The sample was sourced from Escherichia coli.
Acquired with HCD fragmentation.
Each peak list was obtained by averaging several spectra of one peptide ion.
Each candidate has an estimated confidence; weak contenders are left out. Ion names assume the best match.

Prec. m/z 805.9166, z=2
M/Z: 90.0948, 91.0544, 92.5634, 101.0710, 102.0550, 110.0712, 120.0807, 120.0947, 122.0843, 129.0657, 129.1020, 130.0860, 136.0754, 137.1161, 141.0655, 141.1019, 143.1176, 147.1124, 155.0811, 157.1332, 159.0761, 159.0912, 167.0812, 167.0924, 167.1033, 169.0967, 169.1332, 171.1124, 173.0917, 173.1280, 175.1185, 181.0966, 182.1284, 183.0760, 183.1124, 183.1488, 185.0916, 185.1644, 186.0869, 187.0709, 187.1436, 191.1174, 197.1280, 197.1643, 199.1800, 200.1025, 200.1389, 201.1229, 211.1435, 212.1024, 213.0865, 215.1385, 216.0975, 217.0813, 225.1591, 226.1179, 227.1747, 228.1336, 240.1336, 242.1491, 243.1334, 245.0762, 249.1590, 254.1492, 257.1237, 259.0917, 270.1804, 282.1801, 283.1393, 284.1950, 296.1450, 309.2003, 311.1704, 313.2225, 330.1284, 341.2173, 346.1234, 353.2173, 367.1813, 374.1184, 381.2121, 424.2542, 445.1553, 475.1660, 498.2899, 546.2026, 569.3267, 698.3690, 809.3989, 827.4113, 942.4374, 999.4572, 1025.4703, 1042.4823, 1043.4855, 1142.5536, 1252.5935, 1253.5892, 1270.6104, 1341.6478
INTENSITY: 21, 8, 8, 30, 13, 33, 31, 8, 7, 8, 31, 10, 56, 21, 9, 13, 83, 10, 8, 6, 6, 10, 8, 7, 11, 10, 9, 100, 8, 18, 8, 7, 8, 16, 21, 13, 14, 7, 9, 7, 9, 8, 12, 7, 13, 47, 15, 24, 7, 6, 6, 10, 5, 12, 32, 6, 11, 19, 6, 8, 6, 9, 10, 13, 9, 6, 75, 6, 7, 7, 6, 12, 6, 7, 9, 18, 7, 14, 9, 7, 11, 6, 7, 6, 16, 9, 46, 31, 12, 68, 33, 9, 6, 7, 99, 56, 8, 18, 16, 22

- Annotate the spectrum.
  498.2899 (y4), 569.3267 (y5 +A), 698.3690 (y6 +E), 827.4113 (y7 +E), 942.4374 (y8 +D), 1043.4855 (y9 +T), 1142.5536 (y10 +V), 1270.6104 (y11 +Q), 1341.6478 (y12 +A), 171.1124 (b2 +GL), 270.1804 (b3 +V), 341.2173 (b4 +A), 809.3989 (y7-H2O), 1252.5935 (y11-H2O), 1253.5892 (y11-NH3), 1025.4703 (b10-NH3), 143.1176 (a2), 313.2225 (a4), 173.1280 (internal-VT-CO), 183.1124 (internal-VT-H2O), 200.1025 (internal-AQ), 200.1389 (internal-QV-CO), 201.1229 (internal-VT), 217.0813 (internal-TD), 228.1336 (internal-QV), 245.0762 (internal-DE), 259.0917 (internal-EE), 284.1950 (internal-LVA), 330.1284 (internal-EEA), 346.1234 (internal-TDE), 374.1184 (internal-DEE), 445.1553 (internal-DEEA), 475.1660 (internal-TDEE), 101.0710 (imm. Q), 102.0550 (imm. E)

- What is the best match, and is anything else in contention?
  {"GLVAQVTDEEALAER[Label:13C(6)15N(4)]": "almost certain"}

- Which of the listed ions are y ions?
  y4, y5, y6, y7, y8, y9, y10, y11 and y12.

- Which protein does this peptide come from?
  Tyrosine--tRNA ligase (tyrS, P0AGJ9), residues 14 to 28.

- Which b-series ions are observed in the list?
  b2, b3 and b4.